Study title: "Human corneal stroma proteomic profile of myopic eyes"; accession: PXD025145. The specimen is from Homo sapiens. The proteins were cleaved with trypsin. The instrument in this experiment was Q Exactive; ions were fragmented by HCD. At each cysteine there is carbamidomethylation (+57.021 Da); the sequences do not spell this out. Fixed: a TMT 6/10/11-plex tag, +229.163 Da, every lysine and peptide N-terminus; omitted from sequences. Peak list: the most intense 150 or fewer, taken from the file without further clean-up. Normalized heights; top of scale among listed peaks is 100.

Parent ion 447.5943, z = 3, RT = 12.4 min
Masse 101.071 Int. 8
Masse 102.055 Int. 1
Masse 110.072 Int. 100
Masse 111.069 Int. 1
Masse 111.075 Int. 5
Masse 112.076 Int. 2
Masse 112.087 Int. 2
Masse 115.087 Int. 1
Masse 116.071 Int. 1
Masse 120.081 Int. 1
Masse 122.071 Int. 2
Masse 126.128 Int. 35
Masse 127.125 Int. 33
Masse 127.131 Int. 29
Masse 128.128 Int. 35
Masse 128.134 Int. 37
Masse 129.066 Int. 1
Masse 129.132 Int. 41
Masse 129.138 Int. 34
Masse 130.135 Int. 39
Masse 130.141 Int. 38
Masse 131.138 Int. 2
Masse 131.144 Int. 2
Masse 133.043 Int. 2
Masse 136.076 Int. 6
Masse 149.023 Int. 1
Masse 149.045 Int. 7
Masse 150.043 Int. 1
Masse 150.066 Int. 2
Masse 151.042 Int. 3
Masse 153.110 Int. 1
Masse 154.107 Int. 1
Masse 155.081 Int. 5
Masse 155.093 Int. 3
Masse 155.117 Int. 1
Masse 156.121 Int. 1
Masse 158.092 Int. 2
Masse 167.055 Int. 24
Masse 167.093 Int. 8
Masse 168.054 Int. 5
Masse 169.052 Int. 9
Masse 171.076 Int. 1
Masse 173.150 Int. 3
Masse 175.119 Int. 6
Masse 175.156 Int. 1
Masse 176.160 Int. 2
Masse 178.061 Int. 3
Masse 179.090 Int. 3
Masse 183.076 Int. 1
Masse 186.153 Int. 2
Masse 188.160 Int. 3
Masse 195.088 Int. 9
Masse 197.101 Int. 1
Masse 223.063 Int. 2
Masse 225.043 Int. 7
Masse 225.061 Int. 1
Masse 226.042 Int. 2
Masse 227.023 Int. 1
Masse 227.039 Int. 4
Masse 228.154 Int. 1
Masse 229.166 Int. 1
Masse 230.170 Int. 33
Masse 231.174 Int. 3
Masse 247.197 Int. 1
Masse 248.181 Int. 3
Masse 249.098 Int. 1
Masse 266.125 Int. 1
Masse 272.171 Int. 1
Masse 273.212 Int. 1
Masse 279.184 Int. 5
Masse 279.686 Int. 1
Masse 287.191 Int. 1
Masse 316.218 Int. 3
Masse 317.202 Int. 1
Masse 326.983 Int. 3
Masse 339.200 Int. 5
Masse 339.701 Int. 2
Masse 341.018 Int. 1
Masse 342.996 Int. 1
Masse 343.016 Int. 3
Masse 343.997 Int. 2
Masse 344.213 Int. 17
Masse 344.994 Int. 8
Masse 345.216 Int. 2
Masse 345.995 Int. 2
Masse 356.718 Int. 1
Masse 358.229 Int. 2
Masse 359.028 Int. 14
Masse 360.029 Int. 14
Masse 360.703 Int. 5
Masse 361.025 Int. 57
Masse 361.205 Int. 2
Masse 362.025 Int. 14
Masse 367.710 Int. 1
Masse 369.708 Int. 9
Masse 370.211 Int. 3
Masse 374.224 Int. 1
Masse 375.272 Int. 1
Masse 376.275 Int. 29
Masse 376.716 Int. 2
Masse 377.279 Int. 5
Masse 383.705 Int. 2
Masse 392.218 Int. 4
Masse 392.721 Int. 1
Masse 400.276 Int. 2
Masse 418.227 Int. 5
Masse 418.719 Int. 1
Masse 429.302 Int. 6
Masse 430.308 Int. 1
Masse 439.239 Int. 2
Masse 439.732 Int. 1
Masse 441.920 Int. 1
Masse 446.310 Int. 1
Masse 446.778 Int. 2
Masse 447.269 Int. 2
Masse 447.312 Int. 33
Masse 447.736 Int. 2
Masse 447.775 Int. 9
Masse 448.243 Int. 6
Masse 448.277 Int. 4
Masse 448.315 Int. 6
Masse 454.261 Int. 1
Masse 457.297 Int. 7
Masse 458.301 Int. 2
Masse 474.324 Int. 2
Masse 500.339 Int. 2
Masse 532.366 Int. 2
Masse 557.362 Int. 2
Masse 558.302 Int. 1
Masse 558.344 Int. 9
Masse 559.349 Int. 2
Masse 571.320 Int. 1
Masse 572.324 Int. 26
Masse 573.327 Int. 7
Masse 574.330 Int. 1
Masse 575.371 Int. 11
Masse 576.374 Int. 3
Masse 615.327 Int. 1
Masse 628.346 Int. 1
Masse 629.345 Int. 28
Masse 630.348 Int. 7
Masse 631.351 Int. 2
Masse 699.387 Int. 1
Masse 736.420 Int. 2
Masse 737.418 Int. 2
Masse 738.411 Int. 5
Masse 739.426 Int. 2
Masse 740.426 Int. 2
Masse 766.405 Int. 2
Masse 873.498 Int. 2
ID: NIN(deam)GHQAK - confident, 98%
Chemical formula: C52[13C]8H99N15[15N]2O17
Calculated mass: 1339.7614 Da
Mass error: -0.2 ppm
Explained intensity: 63%
Species: Homo sapiens
Neutral mass: 1339.761 Da
Order not fixed by the main ion series: Q6-A7
Labelled peaks: 376.28 [y1], 575.37 [y3], 356.72 [y4²⁺], 344.21 [b1], 457.30 [b2], 572.32 [b3], 629.35 [b4], 766.41 [b5], 383.71 [b5²⁺], 557.36 [y3-H2O], 558.34 [y3-NH3], 376.72 [y5-NH3²⁺], 316.22 [a1], 429.30 [a2], 738.41 [a5], 441.92 [precursor-NH3³⁺], 167.09 [internal GH-CO], 195.09 [internal GH], 266.13 [internal HQ], 101.07 [imm Q], 110.07 [imm H], 230.17 [intact tag], 126.13 [reporter ion], 127.13 [reporter ion], 127.13 [reporter ion], 128.13 [reporter ion], 128.13 [reporter ion], 129.13 [reporter ion], 129.14 [reporter ion], 130.14 [reporter ion], 130.14 [reporter ion], 131.14 [reporter ion], 131.14 [reporter ion], 111.08 [imm H M+1], 231.17 [intact tag M+1], 345.22 [b1 M+1], 377.28 [y1 M+1], 430.31 [a2 M+1], 458.30 [b2 M+1], 559.35 [y3-NH3 M+1], 573.33 [b3 M+1], 574.33 [b3 M+2], 576.37 [y3 M+1], 630.35 [b4 M+1], 631.35 [b4 M+2]